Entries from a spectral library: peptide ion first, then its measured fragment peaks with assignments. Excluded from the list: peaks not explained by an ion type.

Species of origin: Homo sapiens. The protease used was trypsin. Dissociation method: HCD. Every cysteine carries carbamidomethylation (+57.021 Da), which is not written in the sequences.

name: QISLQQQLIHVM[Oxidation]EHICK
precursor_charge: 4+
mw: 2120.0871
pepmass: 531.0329
mz: [101.072, 110.072, 129.103, 147.114, 173.129, 201.124, 214.156, 224.140, 225.124, 242.151, 257.125, 307.145, 311.172, 312.157, 420.229, 424.257, 535.252, 552.317, 591.794, 648.337, 767.883, 831.911, 833.368, 932.437, 1069.497]
intensity: [59, 43, 10, 9, 100, 19, 54, 12, 14, 19, 12, 30, 17, 11, 12, 32, 26, 31, 18, 17, 11, 9, 13, 17, 14]
label: ["a1", "imm(H)", "y1-H2O", "y1", "int IS-CO", "int IS", "a2", "b2-H2O", "b2-NH3", "b2", "int QQ", "y2", "b3-H2O", "b3-NH3", "y3", "b4-H2O", "y8²⁺", "b5-H2O", "y9²⁺", "y10²⁺", "y12-NH3²⁺", "y13-NH3²⁺", "y6", "y7", "y8"]
P(correct): 99%

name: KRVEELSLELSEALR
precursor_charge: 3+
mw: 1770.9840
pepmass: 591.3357
mz: [102.055, 173.128, 175.119, 201.123, 215.138, 243.133, 359.239, 378.222, 412.733, 421.738, 478.282, 488.282, 542.802, 575.313, 642.355, 688.397, 755.441, 799.427, 817.439, 824.461, 842.471, 930.524, 955.557, 1017.552, 1084.595]
intensity: [25, 23, 24, 22, 16, 16, 24, 7, 9, 11, 11, 26, 17, 100, 18, 79, 19, 15, 60, 26, 28, 17, 16, 10, 22]
label: ["imm(E)", "int LS-CO", "y1", "int LS", "int EL-CO", "int EL", "y3", "b6²⁺", "b7-H2O²⁺", "b7²⁺", "b8²⁺", "y4", "b9²⁺", "y5", "b5", "y6", "b6", "y7-H2O", "y7", "b7-H2O", "b7", "y8", "b8", "y9", "b9"]
P(correct): 99%

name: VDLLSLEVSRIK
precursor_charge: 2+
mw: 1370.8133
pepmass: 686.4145
mz: [129.103, 130.086, 147.113, 187.108, 201.123, 215.102, 229.118, 328.187, 342.203, 466.282, 503.329, 510.294, 522.824, 528.303, 579.366, 602.399, 731.442, 844.526, 913.547, 931.558, 1044.642, 1112.629, 1157.734]
intensity: [22, 6, 11, 6, 7, 16, 6, 49, 5, 7, 14, 7, 8, 5, 18, 21, 38, 32, 6, 100, 28, 5, 5]
label: ["y1-H2O", "y1-NH3", "y1", "a2", "int LS", "b2", "int DL", "b3", "int DLL", "y8²⁺", "y4", "b5-H2O", "y9²⁺", "b5", "y10²⁺", "y5", "y6", "y7", "y8-H2O", "y8", "y9", "b10", "y10"]
P(correct): 99%